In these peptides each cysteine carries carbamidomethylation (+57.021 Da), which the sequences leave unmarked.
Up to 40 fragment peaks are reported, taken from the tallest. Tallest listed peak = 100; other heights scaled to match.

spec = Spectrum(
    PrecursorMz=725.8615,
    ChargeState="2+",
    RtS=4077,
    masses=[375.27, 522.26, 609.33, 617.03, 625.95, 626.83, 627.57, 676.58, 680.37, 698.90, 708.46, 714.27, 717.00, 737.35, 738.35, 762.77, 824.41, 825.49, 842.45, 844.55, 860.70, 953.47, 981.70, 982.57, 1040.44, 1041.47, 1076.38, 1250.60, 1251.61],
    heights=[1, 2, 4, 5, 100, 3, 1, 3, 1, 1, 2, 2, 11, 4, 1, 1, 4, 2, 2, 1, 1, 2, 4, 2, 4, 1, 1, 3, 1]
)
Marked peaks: 522.26 y4, 680.37 y6 +AS, 737.35 y7 +G, 1040.44 y10 +SES, 1250.60 y12 +PL, 625.95 y12++, 676.58 y13++ +T, 714.27 b7, 842.45 b9 +GA, 617.03 y12-H2O++, 717.00 precursor-H2O++, 738.35 y7 iso1, 1041.47 y10 iso1, 1251.61 y12 iso1
Assignment: VTPLSESGASFAER
Match probability: 0.99
Modified residues: none
Formula: C62H99N17O23
Theoretical neutral mass: 1449.7100 Da
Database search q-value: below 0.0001
Source protein: Glycosyl hydrolase family 13 catalytic domain-containing protein (A0A8W8I5U2)
Protein positions: 394-407
Organism: Magallana gigas
Precursor neutral mass: 1449.708 Da
Order not shown by the fragments: P3-L4, S5-S7, F11-R14

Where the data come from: Sample organism: Magallana gigas. Sample details: material: gill mitochondria; extract: phosphoprotein-enriched mitochondrial proteins. For digestion, trypsin was used. Spectra were acquired by CID fragmentation. Low-resolution MS/MS; allow 0.5 m/z on fragment masses.